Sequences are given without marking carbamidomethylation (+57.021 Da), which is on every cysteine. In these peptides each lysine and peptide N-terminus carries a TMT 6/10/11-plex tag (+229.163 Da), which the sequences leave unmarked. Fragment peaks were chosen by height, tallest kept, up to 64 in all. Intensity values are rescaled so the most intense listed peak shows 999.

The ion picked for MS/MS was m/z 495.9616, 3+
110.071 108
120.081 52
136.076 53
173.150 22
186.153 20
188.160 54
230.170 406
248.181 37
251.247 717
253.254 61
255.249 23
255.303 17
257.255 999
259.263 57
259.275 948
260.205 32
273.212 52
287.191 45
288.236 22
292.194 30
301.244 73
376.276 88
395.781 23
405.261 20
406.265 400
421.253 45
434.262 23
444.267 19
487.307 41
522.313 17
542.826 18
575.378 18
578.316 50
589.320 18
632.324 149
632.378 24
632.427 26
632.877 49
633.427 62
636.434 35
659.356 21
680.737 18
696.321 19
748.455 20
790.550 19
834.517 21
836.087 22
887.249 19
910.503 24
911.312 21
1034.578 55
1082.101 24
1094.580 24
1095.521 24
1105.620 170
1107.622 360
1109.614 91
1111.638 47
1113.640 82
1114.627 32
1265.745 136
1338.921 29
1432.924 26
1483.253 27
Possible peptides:
* GFM(+15.99)DGKK | 90%
Elemental formula: C58[13C]12H115N12[15N]3O17S | Theoretical neutral mass: 1484.8630 Da | Explained intensity: 19% | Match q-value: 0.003 | Source protein: Myosin heavy chain (MGAL_10B062845, A0A8B6EPW8) | Location: 264-270 | Protein's organism: Mytilus galloprovincialis | Precursor neutral mass: 1484.863 Da | Stretches of unproven order: M3-D4, G5-K6
Interpreted peaks:
ion	m/z
immonium F	120.08
intact tag	230.17
b1	287.19
y1	376.28
y3++	395.78
a2	406.27
b2	434.26
b4-CH4SO	632.32
b4	696.32
y3	790.55

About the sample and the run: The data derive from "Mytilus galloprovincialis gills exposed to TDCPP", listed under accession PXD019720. Sample origin: Mytilus galloprovincialis. Conditions of this sample: run type: fraction series; material: gills; mixed conditions: control, solvent control (acetone) and TDCPP 10 µg/L at 7 and 28 days; extract: high pH reversed-phase peptide fraction; fraction: fraction 7. The proteins were cleaved with trypsin. Instrument of acquisition: LTQ Orbitrap Elite.